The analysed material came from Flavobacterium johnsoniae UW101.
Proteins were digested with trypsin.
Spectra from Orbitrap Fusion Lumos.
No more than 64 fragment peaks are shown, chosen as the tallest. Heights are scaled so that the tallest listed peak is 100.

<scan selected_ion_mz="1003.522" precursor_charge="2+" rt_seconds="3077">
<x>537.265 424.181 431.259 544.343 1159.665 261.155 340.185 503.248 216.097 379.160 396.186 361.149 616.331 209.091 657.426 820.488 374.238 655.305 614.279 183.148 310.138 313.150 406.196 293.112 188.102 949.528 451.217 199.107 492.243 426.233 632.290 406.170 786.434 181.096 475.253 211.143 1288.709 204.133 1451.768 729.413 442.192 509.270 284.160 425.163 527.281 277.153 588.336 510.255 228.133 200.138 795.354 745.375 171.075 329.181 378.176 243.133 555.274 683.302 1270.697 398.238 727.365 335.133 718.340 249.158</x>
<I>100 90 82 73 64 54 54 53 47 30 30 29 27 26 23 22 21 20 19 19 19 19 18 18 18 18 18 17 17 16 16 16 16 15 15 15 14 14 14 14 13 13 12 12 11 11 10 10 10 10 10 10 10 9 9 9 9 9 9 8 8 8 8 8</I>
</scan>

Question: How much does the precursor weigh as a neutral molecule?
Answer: Neutral mass = 2 × (m/z − 1.00728) = 2005.029 Da.

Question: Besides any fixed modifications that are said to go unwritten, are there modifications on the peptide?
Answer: No reportable modification.

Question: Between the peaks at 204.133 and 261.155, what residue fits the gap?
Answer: With a residue mass of 57.021, glycine (G) matches the gap of 57.022.

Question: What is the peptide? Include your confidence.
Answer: EPTNLYEPIEYILGLGGK
P(correct): 99%

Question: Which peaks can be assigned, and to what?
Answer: [(183.148, "internal PI-28"), (188.102, "internal TN-28"), (199.107, "a2"), (200.138, "internal NL-28"), (204.133, "y2"), (209.091, "b2-18"), (211.143, "internal PI"), (216.097, "internal TN"), (228.133, "internal NL"), (243.133, "internal IE"), (249.158, "internal LY-28"), (261.155, "y3"), (277.153, "internal LY"), (293.112, "internal YE"), (310.138, "b3-18"), (313.150, "internal PTN"), (329.181, "internal TNL"), (340.185, "internal EPI"), (374.238, "y4"), (406.196, "internal LYE"), (424.181, "b4-18"), (425.163, "b4-17"), (426.233, "internal PTNL"), (431.259, "y5"), (442.192, "b4"), (492.243, "internal TNLY"), (503.248, "internal LYEP"), (527.281, "a5"), (537.265, "b5-18"), (544.343, "y6"), (555.274, "b5"), (616.331, "internal PIEYI"), (657.426, "y7"), (718.340, "b6"), (729.413, "internal PIEYIL"), (820.488, "y8"), (949.528, "y9"), (1159.665, "y11"), (1270.697, "y12-18"), (1288.709, "y12"), (1451.768, "y13")]

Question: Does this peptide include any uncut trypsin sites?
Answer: None present.

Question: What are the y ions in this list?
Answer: y2, y3, y4, y5, y6, y7, y8, y9, y11, y12 and y13.

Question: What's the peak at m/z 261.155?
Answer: m/z 261.155, ion y3, the last 3 residues (GGK), charge 1+.